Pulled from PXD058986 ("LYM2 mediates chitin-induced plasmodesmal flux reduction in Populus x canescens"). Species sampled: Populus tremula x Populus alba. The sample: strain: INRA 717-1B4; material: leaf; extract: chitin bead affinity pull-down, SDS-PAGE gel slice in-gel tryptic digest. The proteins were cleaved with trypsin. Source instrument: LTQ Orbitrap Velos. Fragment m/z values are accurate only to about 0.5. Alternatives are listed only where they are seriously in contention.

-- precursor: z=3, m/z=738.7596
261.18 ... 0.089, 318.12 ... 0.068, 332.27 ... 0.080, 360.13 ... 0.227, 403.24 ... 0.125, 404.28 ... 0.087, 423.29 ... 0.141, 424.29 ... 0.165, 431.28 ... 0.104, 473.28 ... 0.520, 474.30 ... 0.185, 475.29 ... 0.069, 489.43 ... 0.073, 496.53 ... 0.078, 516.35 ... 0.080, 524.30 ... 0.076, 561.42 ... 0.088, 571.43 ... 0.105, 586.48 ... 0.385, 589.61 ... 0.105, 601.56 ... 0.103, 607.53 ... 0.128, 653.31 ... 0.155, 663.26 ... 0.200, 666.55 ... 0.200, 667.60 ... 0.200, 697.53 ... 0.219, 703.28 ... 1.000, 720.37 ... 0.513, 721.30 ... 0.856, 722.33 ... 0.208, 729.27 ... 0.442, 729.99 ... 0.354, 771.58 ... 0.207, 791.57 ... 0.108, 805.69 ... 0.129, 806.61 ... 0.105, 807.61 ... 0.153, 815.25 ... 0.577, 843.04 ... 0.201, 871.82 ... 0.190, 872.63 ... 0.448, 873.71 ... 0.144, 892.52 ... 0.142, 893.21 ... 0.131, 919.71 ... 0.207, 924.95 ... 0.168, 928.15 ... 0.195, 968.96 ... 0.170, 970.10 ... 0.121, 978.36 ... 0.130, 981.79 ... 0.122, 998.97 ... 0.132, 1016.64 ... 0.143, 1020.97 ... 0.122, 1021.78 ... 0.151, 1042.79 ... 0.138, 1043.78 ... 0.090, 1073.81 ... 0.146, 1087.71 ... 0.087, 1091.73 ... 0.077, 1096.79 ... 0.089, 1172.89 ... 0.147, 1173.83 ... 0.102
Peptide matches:
- LFAVGTGASLVGVGITNALINAR: confident
Modifications: none | Elemental formula: C99H168N28O29 | Mass error: +1.7 ppm | Bonds covered: 12 of 22 | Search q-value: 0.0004 | Measured neutral mass: 2213.257 Da
Fragment matches: 261.18 -> b2; 332.27 -> b3; 431.28 -> b4; 473.28 -> y4; 474.30 -> y4 M+1; 561.42 -> a6; 571.43 -> y11 2+ or b6-H2O; 586.48 -> y5; 771.58 -> y7; 815.25 -> b18 2+; 871.82 -> b19 2+; 872.63 -> y8; 873.71 -> y8 M+1; 892.52 -> y19 2+; 928.15 -> b20 2+; 1016.64 -> b11; 1020.97 -> b22 2+; 1042.79 -> y10; 1043.78 -> y10 M+1; 1073.81 -> b12; 1172.89 -> b13; 1173.83 -> b13 M+1